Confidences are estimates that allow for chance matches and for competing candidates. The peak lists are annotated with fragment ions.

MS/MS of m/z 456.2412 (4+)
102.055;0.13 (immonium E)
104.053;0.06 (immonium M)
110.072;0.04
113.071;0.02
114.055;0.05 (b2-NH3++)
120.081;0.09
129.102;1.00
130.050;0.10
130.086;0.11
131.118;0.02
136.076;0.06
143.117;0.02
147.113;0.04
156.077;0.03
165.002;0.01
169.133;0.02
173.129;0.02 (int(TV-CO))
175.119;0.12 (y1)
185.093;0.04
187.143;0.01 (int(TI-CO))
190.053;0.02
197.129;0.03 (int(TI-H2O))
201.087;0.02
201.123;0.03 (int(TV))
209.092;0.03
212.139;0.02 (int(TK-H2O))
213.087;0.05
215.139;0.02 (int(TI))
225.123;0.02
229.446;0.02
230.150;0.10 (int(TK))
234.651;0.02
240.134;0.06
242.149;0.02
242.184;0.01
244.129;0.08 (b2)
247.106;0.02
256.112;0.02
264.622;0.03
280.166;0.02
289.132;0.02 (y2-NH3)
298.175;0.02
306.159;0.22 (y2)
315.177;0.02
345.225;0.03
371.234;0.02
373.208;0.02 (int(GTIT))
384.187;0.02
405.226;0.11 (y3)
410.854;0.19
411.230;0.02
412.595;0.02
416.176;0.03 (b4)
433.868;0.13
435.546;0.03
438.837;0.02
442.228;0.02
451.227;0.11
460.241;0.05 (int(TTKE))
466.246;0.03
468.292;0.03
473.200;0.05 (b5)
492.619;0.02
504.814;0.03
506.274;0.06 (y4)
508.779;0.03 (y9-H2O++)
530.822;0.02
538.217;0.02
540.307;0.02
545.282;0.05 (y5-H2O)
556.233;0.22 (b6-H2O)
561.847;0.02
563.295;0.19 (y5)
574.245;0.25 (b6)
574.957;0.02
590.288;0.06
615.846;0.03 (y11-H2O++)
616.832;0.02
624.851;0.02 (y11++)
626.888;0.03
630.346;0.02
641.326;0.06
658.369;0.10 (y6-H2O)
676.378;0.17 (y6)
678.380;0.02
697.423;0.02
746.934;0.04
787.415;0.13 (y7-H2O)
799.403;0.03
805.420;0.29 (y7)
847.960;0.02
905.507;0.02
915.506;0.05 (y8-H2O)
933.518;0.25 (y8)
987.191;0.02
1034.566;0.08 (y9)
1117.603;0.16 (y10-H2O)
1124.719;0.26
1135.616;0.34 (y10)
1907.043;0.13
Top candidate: KDGDGTITTKELGTVMR (confidence 0.99)
PTMs: none
Mass error: +3.0 ppm
Bond coverage: 14 of 16
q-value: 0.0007
Observed mass: 1820.936 Da

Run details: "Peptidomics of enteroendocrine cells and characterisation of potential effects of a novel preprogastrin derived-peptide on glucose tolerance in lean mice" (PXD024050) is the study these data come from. Material from Mus musculus was analysed. The peptides were measured without protease digestion. Instrument used: Q Exactive.